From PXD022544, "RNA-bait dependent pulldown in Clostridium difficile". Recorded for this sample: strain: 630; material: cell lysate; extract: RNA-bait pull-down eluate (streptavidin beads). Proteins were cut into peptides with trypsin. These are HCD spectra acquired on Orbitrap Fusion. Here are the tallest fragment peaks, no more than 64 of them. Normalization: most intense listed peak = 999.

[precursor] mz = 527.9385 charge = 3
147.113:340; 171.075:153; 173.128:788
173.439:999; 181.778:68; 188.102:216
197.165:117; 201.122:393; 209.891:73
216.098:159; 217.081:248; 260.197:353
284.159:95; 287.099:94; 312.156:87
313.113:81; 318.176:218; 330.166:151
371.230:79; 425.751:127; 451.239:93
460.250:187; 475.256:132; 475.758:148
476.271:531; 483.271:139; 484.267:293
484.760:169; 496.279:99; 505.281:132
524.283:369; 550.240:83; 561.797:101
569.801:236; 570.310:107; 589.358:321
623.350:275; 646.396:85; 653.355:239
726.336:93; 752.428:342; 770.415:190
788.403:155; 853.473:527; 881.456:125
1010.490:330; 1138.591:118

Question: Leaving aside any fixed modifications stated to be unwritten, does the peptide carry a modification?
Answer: Nope.

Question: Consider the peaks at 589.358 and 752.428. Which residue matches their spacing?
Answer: That is a gap of 163.070, so it matches tyrosine (Y) (residue mass 163.063).

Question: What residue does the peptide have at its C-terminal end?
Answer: Lysine, written K.

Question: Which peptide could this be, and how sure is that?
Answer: NTDIKEEYLSEIK (prob. 99%)

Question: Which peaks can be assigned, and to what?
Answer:
* 147.113 = y1
* 260.197 = y2
* 476.271 = y4
* 589.358 = y5
* 752.428 = y6
* 881.456 = y7
* 1010.490 = y8
* 1138.591 = y9
* 569.801 = y9^2
* 216.098 = b2
* 371.230 = y3-H2O
* 313.113 = b3-H2O
* 188.102 = a2
* 312.156 = internal TDI-H2O
* 330.166 = internal TDI